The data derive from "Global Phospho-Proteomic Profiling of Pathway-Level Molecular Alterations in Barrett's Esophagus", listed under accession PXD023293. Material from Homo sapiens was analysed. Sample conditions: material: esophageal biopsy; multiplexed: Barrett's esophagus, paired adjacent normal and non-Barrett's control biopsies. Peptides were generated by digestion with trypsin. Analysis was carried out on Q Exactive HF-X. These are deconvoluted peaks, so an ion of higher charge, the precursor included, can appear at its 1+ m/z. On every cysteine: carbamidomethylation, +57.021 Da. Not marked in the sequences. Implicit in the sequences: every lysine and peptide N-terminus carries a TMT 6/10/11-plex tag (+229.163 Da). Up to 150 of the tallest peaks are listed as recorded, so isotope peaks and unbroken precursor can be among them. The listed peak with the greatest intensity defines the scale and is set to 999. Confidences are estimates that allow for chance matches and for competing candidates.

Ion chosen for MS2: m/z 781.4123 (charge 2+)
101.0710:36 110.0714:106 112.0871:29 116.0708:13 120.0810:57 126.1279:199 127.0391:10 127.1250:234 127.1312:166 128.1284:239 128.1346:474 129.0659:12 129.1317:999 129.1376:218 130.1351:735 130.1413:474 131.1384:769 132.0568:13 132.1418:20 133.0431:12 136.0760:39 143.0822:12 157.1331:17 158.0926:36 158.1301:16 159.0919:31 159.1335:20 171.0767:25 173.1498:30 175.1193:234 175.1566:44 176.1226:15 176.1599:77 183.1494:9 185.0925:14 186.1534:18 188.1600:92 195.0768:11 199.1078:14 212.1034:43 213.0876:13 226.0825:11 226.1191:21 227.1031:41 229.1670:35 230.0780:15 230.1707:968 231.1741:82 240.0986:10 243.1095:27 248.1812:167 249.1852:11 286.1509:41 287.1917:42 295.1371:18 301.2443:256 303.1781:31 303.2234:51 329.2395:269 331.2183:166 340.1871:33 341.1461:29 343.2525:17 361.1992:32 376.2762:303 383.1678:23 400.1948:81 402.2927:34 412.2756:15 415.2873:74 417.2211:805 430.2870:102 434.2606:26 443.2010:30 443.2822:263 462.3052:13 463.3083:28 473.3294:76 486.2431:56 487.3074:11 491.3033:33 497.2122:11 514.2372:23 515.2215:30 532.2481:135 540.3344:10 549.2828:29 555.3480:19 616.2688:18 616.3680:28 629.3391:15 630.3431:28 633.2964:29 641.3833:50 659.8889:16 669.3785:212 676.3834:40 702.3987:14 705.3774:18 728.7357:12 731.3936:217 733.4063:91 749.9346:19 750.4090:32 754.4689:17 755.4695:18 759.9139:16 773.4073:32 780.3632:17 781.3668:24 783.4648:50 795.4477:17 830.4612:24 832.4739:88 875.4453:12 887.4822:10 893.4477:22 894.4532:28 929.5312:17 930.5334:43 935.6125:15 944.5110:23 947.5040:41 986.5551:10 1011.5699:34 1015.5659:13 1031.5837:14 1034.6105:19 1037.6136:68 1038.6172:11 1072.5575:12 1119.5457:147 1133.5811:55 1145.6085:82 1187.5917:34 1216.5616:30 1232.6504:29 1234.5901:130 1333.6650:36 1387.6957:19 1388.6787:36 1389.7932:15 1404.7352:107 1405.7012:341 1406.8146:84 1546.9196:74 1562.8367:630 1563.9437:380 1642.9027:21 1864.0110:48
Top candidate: VNPEIFTN(+0.98)NQR, probability 99%
Monoisotopic mass: 1560.8099 Da
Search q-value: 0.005
Species: Homo sapiens
Residues whose order the peaks leave open: I5-F6
Fragment matches: y1 = 175.1193, y2 = 303.1781, y3 = 417.2211, y4 = 532.2481, y5 = 633.2964, y7 = 893.4477, y9 = 1119.5457, b1 = 329.2395, b2 = 443.2822, b3 = 540.3344, b4 = 669.3785, b6 = 929.5312, b8 = 1145.6085, b10 = 1387.6957, y1-NH3 = 158.0926, y2-NH3 = 286.1509, y3-NH3 = 400.1948, y4-H2O = 514.2372, y4-NH3 = 515.2215, y5-NH3 = 616.2688, y7-H2O = 875.4453, y10-NH3 = 1216.5616, a1 = 301.2443, a2 = 415.2873, a4 = 641.3833, int(PEI) = 340.1871, int(NPE) = 341.1461, Q immonium = 101.0710, R-NH3 immonium = 112.0871, F immonium = 120.0810, cleaved tag = 230.1707, tag reporter = 126.1279, tag reporter = 127.1250, tag reporter = 127.1312, tag reporter = 128.1284, tag reporter = 128.1346, tag reporter = 129.1317, tag reporter = 129.1376, tag reporter = 130.1351, tag reporter = 130.1413, tag reporter = 131.1384, tag reporter iso1 = 132.1418, y1 iso1 = 176.1226, cleaved tag iso1 = 231.1741